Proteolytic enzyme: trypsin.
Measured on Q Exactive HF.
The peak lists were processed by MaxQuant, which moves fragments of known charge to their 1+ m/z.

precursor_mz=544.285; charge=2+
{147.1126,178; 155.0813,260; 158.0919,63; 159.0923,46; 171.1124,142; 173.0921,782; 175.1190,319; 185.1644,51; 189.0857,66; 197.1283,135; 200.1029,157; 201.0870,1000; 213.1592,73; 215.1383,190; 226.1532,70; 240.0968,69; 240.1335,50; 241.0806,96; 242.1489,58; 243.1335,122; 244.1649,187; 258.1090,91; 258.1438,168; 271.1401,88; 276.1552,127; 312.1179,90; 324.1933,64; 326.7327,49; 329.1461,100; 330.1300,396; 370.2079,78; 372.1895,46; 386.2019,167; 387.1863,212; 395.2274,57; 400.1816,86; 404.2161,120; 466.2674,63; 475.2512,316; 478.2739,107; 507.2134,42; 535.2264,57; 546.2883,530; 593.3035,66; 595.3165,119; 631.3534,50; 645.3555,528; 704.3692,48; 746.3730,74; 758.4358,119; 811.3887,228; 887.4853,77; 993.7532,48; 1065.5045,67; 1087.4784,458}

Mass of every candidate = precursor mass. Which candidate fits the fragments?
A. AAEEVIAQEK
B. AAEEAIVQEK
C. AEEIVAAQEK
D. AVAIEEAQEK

Option C.

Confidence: 99%
Fragment ions: 147.1126 [y1 +K]; 276.1552 [y2 +E]; 404.2161 [y3 +Q]; 475.2512 [y4 +A]; 546.2883 [y5 +A]; 645.3555 [y6 +V]; 758.4358 [y7 +I]; 887.4853 [y8 +E]; 201.0870 [b2 +AE]; 330.1300 [b3 +E]; 258.1438 [y2-H2O]; 386.2019 [y3-H2O]; 387.1863 [y3-NH3]; 312.1179 [b3-H2O]; 173.0921 [a2]; 171.1124 [int VA]; 185.1644 [int IV-CO]; 200.1029 [int AQ]; 213.1592 [int IV]; 215.1383 [int EI-CO]; 240.0968 [int QE-H2O]; 242.1489 [int VAA]; 243.1335 [int EI]; 258.1090 [int QE]; 271.1401 [int AAQ]; 329.1461 [int AQE]; 370.2079 [int VAAQ]; 400.1816 [int AAQE]